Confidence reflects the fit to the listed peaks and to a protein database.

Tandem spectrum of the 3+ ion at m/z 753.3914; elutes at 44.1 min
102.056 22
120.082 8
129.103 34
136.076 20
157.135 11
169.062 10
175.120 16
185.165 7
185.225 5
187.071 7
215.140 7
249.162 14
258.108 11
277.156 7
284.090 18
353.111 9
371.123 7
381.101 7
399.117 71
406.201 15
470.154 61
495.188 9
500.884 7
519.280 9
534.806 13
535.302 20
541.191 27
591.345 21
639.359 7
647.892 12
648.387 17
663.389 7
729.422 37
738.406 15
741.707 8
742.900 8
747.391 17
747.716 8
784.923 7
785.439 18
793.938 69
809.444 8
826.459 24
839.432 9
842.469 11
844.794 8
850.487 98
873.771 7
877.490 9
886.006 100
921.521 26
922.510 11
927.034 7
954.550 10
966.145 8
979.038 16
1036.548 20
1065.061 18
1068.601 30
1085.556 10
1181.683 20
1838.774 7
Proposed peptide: EGDDAALEYLINKYKNFVR (confidence 99%)
Mods: none | Elemental formula: C102H156N26O32 | Explained intensity: 79% | Backbone bonds with an ion: 16 of 18 | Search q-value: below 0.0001
Interpreted peaks: {"a1": 102.056, "imm(F)": 120.082, "imm(Y)": 136.076, "b2-H2O": 169.062, "y1": 175.120, "b2": 187.071, "YL-CO internal": 249.162, "DAA internal": 258.108, "YL internal": 277.156, "b3-H2O": 284.090, "b4-H2O": 399.117, "LEY internal": 406.201, "b5-H2O": 470.154, "LEYL internal": 519.280, "y8++": 534.806, "y4": 535.302, "b6-H2O": 541.191, "y9++": 591.345, "y10++": 647.892, "y5": 663.389, "y11++": 729.422, "prec-H2O+++": 747.391, "prec-NH3+++": 747.716, "y12-NH3++": 785.439, "y12++": 793.938, "y6-NH3": 809.444, "y6": 826.459, "y13++": 850.487, "y14-NH3++": 877.490, "y14++": 886.006, "y15++": 921.521, "y7": 954.550, "y16++": 979.038, "y17++": 1036.548, "y18++": 1065.061, "y8": 1068.601, "y9": 1181.683}

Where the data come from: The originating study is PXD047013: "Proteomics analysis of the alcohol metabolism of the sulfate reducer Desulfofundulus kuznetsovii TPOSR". Source organism: Desulfofundulus sp. TPOSR. Sample conditions: strain: TPOSR (DSM 110707); genome: GCF_011393055.1; material: cells; treatment: lactate (20 mM) as electron donor; time: mid-exponential phase. The protein sample was treated with trypsin for digestion. Precursors were fragmented using HCD; instrument: Orbitrap Exploris 480.